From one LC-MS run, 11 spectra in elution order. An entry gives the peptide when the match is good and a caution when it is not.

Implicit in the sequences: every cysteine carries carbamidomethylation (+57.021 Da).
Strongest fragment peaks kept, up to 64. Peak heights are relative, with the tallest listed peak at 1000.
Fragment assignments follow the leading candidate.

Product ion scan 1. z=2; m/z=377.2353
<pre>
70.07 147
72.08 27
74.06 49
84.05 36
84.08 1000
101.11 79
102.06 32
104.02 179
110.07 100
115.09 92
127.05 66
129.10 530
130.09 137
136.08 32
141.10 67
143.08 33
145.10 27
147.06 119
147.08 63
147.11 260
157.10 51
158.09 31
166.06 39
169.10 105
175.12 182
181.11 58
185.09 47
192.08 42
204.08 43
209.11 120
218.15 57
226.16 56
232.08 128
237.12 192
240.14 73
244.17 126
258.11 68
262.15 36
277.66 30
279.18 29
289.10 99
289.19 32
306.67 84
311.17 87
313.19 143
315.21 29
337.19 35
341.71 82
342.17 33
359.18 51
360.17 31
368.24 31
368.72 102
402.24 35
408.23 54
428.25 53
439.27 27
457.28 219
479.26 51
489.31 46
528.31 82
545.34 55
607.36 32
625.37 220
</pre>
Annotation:
70.07,P immonium
84.08,K-NH3 immonium
101.11,a1
129.10,y1-H2O
130.09,y1-NH3
147.11,y1
218.15,y2
226.16,b2
240.14,internal APA
279.18,b3-H2O
289.19,y3
311.17,internal APAA
313.19,y7++
337.19,internal PAPA
368.72,p-NH3++
408.23,internal PAPAA
457.28,y5
479.26,internal PAPAAA
528.31,y6
607.36,b7
625.37,y7
Best candidate: KPAPAAAK
Confidence: leaning
Could also be: KPAAAPAK (doubtful)
Measured neutral mass: 752.456 Da

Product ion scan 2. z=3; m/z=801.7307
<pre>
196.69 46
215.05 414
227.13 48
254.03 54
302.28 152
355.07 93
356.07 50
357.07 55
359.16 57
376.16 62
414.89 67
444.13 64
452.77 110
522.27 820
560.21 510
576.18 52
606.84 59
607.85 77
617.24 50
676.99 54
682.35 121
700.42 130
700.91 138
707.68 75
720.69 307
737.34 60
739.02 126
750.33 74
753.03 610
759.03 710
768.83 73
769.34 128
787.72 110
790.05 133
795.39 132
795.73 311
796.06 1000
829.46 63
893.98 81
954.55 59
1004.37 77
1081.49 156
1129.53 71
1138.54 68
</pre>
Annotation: no ion series assigned
Best candidate: no peptide assigned
Measured neutral mass: 2402.170 Da

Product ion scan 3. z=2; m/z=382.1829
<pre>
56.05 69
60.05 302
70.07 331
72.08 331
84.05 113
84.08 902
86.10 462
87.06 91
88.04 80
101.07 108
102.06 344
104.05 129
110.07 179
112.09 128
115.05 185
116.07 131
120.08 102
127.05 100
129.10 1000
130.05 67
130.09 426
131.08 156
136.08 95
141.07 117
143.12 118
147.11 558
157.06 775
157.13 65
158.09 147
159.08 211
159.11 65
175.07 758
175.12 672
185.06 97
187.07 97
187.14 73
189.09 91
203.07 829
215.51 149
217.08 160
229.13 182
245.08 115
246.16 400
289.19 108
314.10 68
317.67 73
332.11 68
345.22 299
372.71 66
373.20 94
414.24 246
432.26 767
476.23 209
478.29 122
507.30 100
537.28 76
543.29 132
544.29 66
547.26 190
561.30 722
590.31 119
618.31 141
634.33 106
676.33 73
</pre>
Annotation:
60.05,a1
72.08,V immonium
84.05,E-H2O immonium
88.04,D immonium
102.06,E immonium
112.09,R-NH3 immonium
158.09,y1-NH3
175.07,a2
175.12,y1
185.06,b2-H2O
203.07,b2
229.13,y2-NH3
246.16,y2
314.10,b3-H2O
332.11,b3
345.22,y3
414.24,y4-H2O
432.26,y4
543.29,y5-H2O
561.30,y5
676.33,y6
Best candidate: SDESVAR
Confidence: fairly confident
Molecular formula: C29H50N10O14
Theoretical neutral mass: 762.3508 Da
Species: Ectocarpus siliculosus
Measured neutral mass: 762.351 Da

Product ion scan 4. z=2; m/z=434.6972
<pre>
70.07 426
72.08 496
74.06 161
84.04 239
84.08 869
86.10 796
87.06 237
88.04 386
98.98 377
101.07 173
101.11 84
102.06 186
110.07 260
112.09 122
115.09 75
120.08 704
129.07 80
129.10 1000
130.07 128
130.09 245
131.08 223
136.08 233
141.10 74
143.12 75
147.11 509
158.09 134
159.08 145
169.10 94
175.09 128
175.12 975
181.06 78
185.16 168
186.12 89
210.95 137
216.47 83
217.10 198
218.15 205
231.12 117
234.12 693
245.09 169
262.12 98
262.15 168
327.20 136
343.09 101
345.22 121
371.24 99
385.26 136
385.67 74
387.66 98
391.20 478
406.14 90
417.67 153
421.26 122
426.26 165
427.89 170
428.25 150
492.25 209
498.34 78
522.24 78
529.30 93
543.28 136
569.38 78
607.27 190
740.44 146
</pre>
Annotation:
70.07,P immonium
74.06,T immonium
84.08,K-NH3 immonium
87.06,a1
88.04,D immonium
101.11,K immonium
120.08,F immonium
129.10,y1-H2O
130.09,y1-NH3
147.11,y1
234.12,a2
245.09,b2-NH3
262.12,b2
327.20,y3-CH4SO
391.20,y3
428.25,y4-CH4SO
492.25,y4
543.28,y5-CH4SO
607.27,y5
Best candidate: NFDTPM(+15.99)K
Confidence: leaning
Measured neutral mass: 867.380 Da
Probable second peptide in the scan: KGNALPLR (2+, m/z 434.77): y1 175.12, b2 186.12, y3 385.26, y4 498.34, y5 569.38, y7 740.44

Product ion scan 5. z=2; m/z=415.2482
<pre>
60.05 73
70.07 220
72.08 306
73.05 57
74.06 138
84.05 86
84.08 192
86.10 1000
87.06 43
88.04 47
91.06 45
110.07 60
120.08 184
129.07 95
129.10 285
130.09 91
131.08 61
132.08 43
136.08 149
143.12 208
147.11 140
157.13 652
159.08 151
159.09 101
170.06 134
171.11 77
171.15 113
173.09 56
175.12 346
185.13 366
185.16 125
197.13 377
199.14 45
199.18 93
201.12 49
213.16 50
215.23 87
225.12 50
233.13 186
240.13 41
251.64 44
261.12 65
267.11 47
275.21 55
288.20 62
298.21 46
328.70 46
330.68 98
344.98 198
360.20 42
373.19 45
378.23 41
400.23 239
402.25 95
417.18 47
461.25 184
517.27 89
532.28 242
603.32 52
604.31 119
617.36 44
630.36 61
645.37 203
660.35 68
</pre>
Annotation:
74.06,T immonium
86.10,L/I immonium
87.06,N immonium
157.13,a2
175.12,y1
185.13,b2
298.21,b3
360.20,y3
461.25,y4
532.28,y5
645.37,y6
Best candidate: AILATANR
Confidence: leaning
Measured neutral mass: 828.482 Da

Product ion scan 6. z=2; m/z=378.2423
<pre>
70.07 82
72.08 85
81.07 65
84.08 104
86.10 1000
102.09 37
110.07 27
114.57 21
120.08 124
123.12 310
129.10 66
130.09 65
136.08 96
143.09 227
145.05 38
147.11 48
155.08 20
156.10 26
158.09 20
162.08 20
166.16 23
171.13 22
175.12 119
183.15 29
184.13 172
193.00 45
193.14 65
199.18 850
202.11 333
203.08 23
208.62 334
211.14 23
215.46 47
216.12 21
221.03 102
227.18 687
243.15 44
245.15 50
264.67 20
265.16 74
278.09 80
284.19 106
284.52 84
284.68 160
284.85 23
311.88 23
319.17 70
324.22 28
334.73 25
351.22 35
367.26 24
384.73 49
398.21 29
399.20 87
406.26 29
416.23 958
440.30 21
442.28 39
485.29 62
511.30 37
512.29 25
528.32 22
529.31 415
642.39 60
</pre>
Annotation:
70.07,P immonium
86.10,L/I immonium
155.08,internal PG
158.09,y1-NH3
175.12,y1
183.15,internal LP-CO
199.18,a2
208.62,y4++
211.14,internal LP
227.18,b2
265.16,y5++
319.17,y3
398.21,y4-H2O
399.20,y4-NH3
416.23,y4
511.30,y5-H2O
512.29,y5-NH3
529.31,y5
642.39,y6
Best candidate: LLLPGSR
Confidence: fairly confident
Molecular formula: C34H62N10O9
Theoretical neutral mass: 754.4701 Da
Species: Ectocarpus siliculosus
Measured neutral mass: 754.470 Da

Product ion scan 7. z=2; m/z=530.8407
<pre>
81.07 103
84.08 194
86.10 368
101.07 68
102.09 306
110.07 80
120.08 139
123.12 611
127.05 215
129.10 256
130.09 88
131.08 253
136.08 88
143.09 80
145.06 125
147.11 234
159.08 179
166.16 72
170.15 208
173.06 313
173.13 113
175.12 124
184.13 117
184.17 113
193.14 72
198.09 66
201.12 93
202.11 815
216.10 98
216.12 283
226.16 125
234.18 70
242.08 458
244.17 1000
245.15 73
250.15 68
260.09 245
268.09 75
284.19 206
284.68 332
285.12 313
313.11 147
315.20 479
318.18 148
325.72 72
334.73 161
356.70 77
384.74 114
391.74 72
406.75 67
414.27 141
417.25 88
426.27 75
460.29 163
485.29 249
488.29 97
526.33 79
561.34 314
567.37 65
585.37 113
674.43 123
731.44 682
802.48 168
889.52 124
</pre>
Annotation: no ion series assigned
Best candidate: unidentified
Measured neutral mass: 1059.667 Da
Part of the spectrum fits: GDSAGLFVAPK (2+, m/z 531.28): y1 147.11, b2 173.06, y2 244.17, b3 260.09, y3 315.20, y4 414.27, y5 561.34, y6 674.43, y7 731.44, y8 802.48, y9 889.52

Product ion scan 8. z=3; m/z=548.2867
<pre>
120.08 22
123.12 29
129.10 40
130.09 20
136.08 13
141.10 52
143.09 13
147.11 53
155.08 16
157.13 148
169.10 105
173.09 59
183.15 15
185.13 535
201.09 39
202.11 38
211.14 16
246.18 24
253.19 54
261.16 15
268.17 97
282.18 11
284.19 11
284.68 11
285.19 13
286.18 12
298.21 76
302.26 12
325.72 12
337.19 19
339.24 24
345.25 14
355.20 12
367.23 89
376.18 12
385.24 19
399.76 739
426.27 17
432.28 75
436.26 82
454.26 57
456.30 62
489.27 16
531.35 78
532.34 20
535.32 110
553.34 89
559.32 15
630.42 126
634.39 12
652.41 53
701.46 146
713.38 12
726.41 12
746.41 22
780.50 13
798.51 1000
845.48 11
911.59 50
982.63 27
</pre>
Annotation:
120.08,F immonium
129.10,y1-H2O
130.09,y1-NH3
147.11,y1
173.09,a2
201.09,b2
261.16,y2
376.18,y3
489.27,y4
746.41,y7
845.48,y8
Best candidate: AEEFAHLVGSIIDNK
Confidence: fairly confident
Molecular formula: C73H115N19O24
Theoretical neutral mass: 1641.8362 Da
Species: Ectocarpus siliculosus
Measured neutral mass: 1641.838 Da
Probable second peptide in the scan: LAIPAVVSVVK (2+, m/z 548.36): b2 185.13, y2 246.18, b3 298.21, y3 345.25, y4 432.28, y5 531.35, y6 630.42, y7 701.46, y8 798.51, y9 911.59, y10 982.63

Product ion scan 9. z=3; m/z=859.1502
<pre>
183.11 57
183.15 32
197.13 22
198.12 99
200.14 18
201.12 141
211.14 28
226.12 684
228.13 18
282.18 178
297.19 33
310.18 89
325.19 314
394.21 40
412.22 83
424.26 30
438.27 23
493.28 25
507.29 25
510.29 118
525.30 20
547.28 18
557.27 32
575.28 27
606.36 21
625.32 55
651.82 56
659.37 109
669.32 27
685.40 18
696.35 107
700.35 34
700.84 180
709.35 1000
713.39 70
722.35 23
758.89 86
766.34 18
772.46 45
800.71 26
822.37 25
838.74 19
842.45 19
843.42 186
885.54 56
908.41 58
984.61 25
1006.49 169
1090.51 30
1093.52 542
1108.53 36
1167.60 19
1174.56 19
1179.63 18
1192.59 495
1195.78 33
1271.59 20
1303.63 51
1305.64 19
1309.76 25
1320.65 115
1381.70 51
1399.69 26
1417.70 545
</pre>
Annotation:
625.32,b13-NH3++
659.37,y7
685.40,a7
696.35,b7-NH3
713.39,b7
772.46,y8
885.54,y9
984.61,y10
1167.60,b12
1309.76,y13
1381.70,b14
Best candidate: ERLGASVPVSGNVDPLVLLGPTSGIK
Confidence: leaning
Measured neutral mass: 2574.429 Da
Probable second peptide in the scan: LSVPQVSYFADSLYK (2+, m/z 858.95): b2 201.12, y2 310.18, y4 510.29, b5 525.30, y7 843.42, y8 1006.49, y9 1093.52, y10 1192.59, y11 1320.65, y12 1417.70

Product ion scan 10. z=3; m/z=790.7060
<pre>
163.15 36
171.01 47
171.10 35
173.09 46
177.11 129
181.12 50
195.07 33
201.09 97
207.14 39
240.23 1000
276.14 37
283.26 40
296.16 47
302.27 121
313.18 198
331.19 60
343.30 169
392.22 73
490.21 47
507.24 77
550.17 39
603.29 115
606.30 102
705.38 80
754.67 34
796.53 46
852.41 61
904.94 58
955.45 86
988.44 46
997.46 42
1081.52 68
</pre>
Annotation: no ion series assigned
Best candidate: none found
Measured neutral mass: 2369.096 Da

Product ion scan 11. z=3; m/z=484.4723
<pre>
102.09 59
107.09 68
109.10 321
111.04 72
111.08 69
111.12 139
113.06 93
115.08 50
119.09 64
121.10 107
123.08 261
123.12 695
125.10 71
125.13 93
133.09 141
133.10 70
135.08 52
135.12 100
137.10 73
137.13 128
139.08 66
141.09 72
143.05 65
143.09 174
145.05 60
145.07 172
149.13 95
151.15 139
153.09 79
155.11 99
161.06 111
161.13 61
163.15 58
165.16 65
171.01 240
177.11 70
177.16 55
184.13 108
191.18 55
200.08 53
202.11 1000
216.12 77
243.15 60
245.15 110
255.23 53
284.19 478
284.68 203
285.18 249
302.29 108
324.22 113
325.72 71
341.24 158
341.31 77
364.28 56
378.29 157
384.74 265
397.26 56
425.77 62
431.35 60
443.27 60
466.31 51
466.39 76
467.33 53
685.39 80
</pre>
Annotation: no ion series assigned
Best candidate: none found
Measured neutral mass: 1450.395 Da

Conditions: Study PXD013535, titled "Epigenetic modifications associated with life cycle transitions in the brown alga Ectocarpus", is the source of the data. The sample derives from Ectocarpus siliculosus. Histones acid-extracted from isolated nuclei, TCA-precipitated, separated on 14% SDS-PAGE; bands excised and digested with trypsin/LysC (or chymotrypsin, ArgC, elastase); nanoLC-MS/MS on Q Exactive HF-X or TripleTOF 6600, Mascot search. Conditions of this sample: strain: Ec32; material: histones from isolated nuclei; extract: acid-extracted histones, SDS-PAGE gel band, protease digest. Digestion protease: trypsin. Setup: Q Exactive HF-X, HCD.